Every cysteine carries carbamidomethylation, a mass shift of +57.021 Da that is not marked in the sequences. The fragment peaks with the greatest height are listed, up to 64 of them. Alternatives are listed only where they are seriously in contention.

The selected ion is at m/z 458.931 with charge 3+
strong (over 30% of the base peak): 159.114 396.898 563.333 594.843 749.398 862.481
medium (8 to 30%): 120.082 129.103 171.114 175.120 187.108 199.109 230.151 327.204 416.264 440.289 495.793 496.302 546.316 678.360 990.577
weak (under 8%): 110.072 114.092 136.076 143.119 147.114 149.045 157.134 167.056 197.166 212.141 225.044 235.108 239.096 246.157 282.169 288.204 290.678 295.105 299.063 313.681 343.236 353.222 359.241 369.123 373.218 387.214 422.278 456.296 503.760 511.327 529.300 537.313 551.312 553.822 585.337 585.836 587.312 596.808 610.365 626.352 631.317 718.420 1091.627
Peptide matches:
* DGVLKLADFGLAR | firm
Molecular formula: C62H103N17O18 | Source protein: Cyclin-dependent kinase 9 (CDK9, P50750) | Taxon: Homo sapiens | Precursor neutral mass: 1373.771 Da
Ions assigned: 120.082 immonium F | 175.120 y1 | 246.157 y2 | 282.169 y5++ | 359.241 y3 | 416.264 y4 | 495.793 y9++ | 563.333 y5 | 678.360 y6 | 749.398 y7 | 862.481 y8 | 990.577 y9

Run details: Organism of origin: Homo sapiens. Cleaved with trypsin. Fragmentation was done with HCD.